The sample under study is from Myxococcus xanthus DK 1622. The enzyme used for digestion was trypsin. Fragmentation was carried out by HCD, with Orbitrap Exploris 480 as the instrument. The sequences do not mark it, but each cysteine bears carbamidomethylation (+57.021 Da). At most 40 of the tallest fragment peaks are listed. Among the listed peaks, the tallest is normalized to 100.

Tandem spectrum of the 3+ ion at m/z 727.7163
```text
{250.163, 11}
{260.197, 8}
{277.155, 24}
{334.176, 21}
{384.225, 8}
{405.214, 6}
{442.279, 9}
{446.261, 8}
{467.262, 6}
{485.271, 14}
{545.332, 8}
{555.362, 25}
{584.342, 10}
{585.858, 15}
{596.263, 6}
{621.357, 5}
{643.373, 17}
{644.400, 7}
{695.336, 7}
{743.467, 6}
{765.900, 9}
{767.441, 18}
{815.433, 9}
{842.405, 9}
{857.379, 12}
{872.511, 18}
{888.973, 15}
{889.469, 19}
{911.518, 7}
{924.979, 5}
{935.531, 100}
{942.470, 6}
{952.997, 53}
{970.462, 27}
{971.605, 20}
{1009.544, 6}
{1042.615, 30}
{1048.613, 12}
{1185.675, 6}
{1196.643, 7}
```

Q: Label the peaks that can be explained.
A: 442.28 y4+ | 555.36 y5+ | 767.44 y7+ | 384.23 y7++ | 935.53 y9+ | 1048.61 y10+ | 1185.68 y11+ | 765.90 y14++ | 815.43 y15++ | 888.97 y16++ | 953.00 y18++ | 1009.54 y19++ | 277.16 b2+ | 334.18 b3+ | 405.21 b4+ | 584.34 y11-H2O++ | 889.47 y16++ 13C

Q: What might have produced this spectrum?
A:
* YLGAFVSEEHLPAPDLPVAR - 99%

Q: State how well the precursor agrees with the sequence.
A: Theory gives m/z 727.7161; the error is then +0.2 ppm.